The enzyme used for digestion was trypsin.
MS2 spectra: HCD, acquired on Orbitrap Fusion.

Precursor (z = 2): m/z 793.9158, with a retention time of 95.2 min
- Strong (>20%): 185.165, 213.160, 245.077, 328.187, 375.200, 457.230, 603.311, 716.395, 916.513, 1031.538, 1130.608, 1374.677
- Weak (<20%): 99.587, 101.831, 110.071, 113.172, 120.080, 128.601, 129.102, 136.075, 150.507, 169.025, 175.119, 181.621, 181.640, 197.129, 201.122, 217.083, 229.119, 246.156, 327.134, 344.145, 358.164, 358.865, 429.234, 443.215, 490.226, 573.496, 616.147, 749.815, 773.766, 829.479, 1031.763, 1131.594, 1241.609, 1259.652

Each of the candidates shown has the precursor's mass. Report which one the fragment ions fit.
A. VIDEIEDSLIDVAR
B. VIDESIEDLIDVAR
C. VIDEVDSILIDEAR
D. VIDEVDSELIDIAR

C - VIDEVDSILIDEAR. Per candidate, the matched b and y ions number 8 for A, 8 for B, 15 for C and 11 for D.

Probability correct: 99%
Marked peaks: y9 1031.538, y12 1374.677, a2 185.165, y6 716.395, y8 916.513, y10 1130.608, int(DE) 245.077, b3 328.187, y5 603.311, b2 213.160, y3 375.200, b4 457.230, int(DEV) 344.145, y4 490.226, y11 1259.652, y7 829.479, y2 246.156, int(IDE) 358.164, y1 175.119, int(ID) 229.119, a4 429.234, int(DE-CO) 217.083, int(SI) 201.122